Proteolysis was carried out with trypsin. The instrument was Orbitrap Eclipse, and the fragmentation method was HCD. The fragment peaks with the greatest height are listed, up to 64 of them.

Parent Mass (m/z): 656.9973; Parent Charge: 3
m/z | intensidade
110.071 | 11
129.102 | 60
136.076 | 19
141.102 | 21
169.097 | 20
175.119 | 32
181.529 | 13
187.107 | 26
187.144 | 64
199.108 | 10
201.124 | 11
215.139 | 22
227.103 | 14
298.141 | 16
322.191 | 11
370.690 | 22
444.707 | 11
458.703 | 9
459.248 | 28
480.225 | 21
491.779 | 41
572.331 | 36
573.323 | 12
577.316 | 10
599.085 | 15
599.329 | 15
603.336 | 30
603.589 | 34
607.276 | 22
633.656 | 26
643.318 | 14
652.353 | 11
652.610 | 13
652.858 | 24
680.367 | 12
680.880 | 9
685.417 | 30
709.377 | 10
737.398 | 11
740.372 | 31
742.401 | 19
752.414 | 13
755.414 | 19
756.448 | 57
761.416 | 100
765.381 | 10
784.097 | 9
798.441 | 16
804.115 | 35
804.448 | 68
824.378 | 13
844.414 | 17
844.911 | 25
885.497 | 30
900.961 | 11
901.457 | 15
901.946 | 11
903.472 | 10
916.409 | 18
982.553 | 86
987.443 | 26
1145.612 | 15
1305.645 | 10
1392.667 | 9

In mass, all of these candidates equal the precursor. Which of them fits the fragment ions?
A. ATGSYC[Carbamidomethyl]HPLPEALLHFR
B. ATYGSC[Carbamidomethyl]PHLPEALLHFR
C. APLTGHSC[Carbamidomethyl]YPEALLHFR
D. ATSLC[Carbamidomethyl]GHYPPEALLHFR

C, which is APLTGHSC[Carbamidomethyl]YPEALLHFR. For the b and y ions, the match counts are 11 for A, 11 for B, 20 for C and 11 for D.

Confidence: 0.99
Ion assignments:
- H immonium, 110.07
- Y immonium, 136.08
- a2, 141.10
- b2, 169.10
- y1, 175.12
- internal PEA, 298.14
- y2, 322.19
- y3, 459.25
- y8^2, 491.78
- y4, 572.33
- b6, 577.32
- b11^2, 607.28
- y5, 685.42
- y6, 756.45
- y12^2, 765.38
- b8, 824.38
- y14^2, 844.41
- y14^2 isotope, 844.91
- y7, 885.50
- y15^2, 900.96
- y15^2 isotope, 901.46
- y8, 982.55
- b9, 987.44
- y9, 1145.61
- y10, 1305.65
- y11, 1392.67